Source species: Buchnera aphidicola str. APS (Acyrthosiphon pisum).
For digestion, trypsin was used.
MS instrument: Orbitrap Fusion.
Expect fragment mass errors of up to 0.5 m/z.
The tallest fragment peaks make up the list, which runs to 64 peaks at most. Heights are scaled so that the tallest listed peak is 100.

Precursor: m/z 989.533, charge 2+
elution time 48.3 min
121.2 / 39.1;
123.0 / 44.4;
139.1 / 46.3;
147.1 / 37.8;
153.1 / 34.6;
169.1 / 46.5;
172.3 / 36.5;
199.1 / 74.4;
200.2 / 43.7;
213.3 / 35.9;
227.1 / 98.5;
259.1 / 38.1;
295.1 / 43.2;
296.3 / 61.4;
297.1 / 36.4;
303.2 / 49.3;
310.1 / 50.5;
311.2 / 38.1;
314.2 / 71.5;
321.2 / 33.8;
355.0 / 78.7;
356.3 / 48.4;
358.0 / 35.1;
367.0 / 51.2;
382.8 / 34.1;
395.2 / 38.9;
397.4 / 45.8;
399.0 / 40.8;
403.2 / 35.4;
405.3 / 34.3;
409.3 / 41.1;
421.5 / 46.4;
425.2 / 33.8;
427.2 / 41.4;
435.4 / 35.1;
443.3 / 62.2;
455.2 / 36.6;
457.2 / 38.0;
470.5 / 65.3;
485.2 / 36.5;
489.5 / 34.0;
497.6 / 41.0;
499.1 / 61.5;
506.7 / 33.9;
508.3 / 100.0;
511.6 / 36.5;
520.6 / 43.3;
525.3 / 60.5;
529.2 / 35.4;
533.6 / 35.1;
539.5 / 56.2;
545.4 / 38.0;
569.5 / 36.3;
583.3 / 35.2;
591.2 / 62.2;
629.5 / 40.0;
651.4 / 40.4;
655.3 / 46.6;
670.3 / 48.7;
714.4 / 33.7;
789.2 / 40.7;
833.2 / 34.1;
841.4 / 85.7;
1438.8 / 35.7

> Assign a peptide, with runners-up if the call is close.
{"LLSILEINQLADM(ox)PTYK": "firm, 99%"}

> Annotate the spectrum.
y4 = 508.3 | b2 = 227.1 | y7 = 841.4 | b3 = 314.2 | y2 = 310.1 | y5 = 655.3 | b4 = 427.2 | b4-H2O = 409.3 | b6-H2O = 651.4 | y1 = 147.1 | y12 = 1438.8 | y14^2 = 833.2

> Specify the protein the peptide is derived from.
Large ribosomal subunit protein uL10 (rplJ, P57148), residues 117 to 133.